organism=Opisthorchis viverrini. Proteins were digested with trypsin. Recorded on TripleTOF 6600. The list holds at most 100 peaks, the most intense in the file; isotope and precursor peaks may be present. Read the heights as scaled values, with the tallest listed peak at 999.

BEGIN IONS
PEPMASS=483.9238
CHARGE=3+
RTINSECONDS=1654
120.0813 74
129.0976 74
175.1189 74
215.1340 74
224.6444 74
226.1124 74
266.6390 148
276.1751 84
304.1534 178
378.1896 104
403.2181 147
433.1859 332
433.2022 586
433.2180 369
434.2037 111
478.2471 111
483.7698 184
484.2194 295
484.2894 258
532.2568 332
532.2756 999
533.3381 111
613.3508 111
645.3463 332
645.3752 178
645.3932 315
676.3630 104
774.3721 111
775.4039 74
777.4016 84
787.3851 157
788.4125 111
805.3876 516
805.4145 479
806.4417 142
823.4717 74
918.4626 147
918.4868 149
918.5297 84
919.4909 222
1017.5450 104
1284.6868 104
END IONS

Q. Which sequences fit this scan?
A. FKITADELVEER
Probability: 98%

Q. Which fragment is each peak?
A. 175.1189: y1 +R, 433.2022: y3 +EE, 532.2756: y4 +V, 266.6390: y4^2, 645.3463: y5 +L, 276.1751: b2 +FK, 676.3630: b6, 805.4145: b7 +E, 918.4868: b8 +L, 1017.5450: b9 +V, 1284.6868: y11-H2O, 787.3851: b7-H2O, 478.2471: precursor-NH3^3, 120.0813: immonium F, 434.2037: y3 iso1